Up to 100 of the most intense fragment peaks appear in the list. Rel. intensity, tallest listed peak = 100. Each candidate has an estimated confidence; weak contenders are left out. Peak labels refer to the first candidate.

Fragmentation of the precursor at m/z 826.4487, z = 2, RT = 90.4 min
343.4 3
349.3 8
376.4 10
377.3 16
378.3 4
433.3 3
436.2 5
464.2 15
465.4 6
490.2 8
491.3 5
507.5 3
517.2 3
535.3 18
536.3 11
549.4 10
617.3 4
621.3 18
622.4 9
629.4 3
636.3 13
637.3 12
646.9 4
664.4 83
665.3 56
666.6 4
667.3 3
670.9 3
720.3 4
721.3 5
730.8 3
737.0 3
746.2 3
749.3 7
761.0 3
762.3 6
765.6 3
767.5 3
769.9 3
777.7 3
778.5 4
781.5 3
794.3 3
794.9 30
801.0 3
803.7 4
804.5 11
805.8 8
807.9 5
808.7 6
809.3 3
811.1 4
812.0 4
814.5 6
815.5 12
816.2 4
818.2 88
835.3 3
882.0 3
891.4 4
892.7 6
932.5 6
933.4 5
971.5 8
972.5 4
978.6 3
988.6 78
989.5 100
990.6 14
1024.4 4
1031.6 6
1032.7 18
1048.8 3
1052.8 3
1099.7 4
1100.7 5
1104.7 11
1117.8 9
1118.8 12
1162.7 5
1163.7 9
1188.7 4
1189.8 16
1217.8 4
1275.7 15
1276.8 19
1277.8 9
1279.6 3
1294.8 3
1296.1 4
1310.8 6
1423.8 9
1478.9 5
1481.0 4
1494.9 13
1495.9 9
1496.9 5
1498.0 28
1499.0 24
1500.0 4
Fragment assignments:
376.4  y1 +K[+229.1629]
621.3  y3 +MN
988.6  y7
1117.8  y8 +E
1188.7  y9 +A
1275.7  y10 +S
377.3  b1 +[+229.1629]-F
464.2  b2 +S
535.3  b3 +A
664.4  b4 +E
932.5  b7 +PGN
1031.6  b8 +V
1162.7  b9 +M
971.5  y7-NH3
1099.7  y8-H2O
517.2  b3-H2O
349.3  a1
436.2  a2
636.3  a4
378.3  b1 13C
465.4  b2 13C
622.4  y3 13C
972.5  y7-NH3 13C
Sequences that fit:
- [+229.1629]-FSAEPGNVMNK[+229.1629]	0.99
Molecular formula: C67[13C]8H120N16[15N]2O21S | Precursor error: +1.4 ppm | Explained intensity: 32% | Organism: Paratrimastix pyriformis | Observed mass: 1650.883 Da | Stretches of unproven order: P5-N7

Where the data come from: Organism of origin: Paratrimastix pyriformis. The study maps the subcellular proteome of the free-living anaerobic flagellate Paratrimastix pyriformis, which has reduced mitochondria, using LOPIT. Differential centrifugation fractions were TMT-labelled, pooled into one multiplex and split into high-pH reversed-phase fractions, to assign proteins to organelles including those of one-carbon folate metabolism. Conditions of this sample: material: cells; tmt channels: differential centrifugation subcellular fractions (LOPIT). Peptides were produced with trypsin as the protease. Setup: Orbitrap Fusion, CID. The fragment scans are low resolution (about ±0.5 m/z).